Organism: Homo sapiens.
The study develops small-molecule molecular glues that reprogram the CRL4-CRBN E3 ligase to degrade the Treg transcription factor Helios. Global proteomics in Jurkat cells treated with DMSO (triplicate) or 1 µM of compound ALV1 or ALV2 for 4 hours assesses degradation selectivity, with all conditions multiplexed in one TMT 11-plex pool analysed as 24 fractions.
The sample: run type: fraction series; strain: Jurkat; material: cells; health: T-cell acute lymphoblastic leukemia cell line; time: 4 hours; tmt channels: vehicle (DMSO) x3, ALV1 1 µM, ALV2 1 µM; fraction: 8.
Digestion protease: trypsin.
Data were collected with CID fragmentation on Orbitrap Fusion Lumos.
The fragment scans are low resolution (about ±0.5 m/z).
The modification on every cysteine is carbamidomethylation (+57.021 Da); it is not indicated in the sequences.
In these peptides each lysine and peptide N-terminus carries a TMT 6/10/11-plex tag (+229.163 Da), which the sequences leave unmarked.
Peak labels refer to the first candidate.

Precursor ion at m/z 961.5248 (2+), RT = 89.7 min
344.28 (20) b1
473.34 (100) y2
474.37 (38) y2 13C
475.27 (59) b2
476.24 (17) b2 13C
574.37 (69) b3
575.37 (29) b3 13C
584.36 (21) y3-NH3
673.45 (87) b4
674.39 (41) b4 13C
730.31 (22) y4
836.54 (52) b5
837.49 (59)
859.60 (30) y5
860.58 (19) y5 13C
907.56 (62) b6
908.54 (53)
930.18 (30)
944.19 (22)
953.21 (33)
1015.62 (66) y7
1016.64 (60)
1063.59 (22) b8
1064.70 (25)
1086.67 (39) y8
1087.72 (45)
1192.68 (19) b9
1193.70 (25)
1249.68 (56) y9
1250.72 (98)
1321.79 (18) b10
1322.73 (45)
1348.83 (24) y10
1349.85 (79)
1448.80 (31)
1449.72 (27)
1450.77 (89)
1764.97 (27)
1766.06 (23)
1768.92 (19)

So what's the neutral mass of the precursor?
The value is 1921.035 Da, the product of (m/z − 1.00728) and 2.

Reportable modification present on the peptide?
The answer is no.

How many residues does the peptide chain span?
Length: 13 residues.

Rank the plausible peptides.
  NMVVYAGVEEQPK - very strong

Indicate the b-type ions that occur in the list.
b1, b2, b3, b4, b5, b6, b8, b9 and b10.

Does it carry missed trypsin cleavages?
Count: 0.